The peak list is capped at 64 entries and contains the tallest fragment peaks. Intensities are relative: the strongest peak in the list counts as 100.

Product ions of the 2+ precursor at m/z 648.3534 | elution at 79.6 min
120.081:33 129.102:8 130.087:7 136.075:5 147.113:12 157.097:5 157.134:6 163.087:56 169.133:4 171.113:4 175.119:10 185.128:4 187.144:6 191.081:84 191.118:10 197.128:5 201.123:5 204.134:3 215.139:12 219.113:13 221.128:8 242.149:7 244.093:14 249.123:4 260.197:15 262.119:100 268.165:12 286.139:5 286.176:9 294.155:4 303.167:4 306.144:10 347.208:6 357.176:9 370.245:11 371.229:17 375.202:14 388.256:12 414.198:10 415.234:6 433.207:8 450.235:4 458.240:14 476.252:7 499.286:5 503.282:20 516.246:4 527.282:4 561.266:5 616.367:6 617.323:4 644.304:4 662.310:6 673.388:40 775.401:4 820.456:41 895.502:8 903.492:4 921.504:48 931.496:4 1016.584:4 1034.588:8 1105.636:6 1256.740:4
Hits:
- [Carbamyl]-FALTFGLDQLK	0.65
- [Carbamyl]-FALTFGLDQIK	0.30
Leucine and isoleucine cannot be told apart here.
Marked peaks for the first candidate: b2 = 262.119, b1 = 191.081, a1 = 163.087, y8 = 921.504, y7 = 820.456, y6 = 673.388, Imm-F = 120.081, y4 = 503.282, y3-NH3 = 371.229, y2 = 260.197, b3 = 375.202, internal DQ = 244.093, b4-H2O = 458.240, internal LT = 215.139, y1 = 147.113, y3 = 388.256, internal ALT-H2O = 268.165, y3-H2O = 370.245, internal TFG = 306.144, internal GLDQ = 414.198, internal ALT = 286.176, internal LDQ = 357.176, y9 = 1034.588, y1-H2O = 129.102, internal TF-CO = 221.128, internal FGLD = 433.207, y1-NH3 = 130.087, b4 = 476.252, internal QL = 242.149, internal AL-CO = 157.134, internal LT-CO = 187.144, y5 = 616.367, a3 = 347.208, internal GLD = 286.139, internal LT-H2O = 197.128, internal AL = 185.128, y9-H2O = 1016.584, internal GL = 171.113, internal TF = 249.123, y8-H2O = 903.492

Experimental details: The sample is from Homo sapiens. Conditions of this sample: clinical group: histologically normal; time: adult; material: monocytes; extract: basic reversed-phase peptide fractionation; method: basic reversed-phase fractionation, LTQ Orbitrap Elite; fraction: 06. The protease here was trypsin. Fragmentation | HCD.